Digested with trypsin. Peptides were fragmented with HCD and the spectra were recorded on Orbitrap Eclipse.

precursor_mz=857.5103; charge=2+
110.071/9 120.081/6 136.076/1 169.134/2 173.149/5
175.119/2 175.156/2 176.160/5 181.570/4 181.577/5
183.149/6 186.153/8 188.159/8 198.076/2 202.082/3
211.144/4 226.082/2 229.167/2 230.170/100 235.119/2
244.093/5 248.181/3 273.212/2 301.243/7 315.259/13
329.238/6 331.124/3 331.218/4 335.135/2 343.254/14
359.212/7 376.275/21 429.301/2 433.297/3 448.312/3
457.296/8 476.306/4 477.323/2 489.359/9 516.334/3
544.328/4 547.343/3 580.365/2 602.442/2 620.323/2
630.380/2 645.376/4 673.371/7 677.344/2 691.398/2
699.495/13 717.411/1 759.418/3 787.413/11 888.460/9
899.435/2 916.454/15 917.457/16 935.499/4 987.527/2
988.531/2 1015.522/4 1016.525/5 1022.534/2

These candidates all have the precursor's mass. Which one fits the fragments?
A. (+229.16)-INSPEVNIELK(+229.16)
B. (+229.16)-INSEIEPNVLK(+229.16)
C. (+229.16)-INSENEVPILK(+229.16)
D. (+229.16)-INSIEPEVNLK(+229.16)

(C)
Matched b and y ions: 5 for A, 6 for B, 11 for C and 5 for D.

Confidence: firm, 99%
Matched peaks: {"y1": 376.275, "y2": 489.359, "y3": 602.442, "y4": 699.495, "b1": 343.254, "b2": 457.296, "b3": 544.328, "b4": 673.371, "b5": 787.413, "b6": 916.454, "b7": 1015.522, "b6-NH3": 899.435, "a1": 315.259, "a2": 429.301, "a3": 516.334, "a4": 645.376, "a5": 759.418, "a6": 888.460, "a7": 987.527, "internal NSE": 331.124, "cleaved tag": 230.170, "b6 M+1": 917.457}
Likely also present: (+229.16)-VFAM(+15.99)SPEEFGK(+229.16), 2+, precursor 858.46. Ions: y2 433.297, b2 476.306, b3 547.343, y3 580.365, y6 935.499, y7 1022.534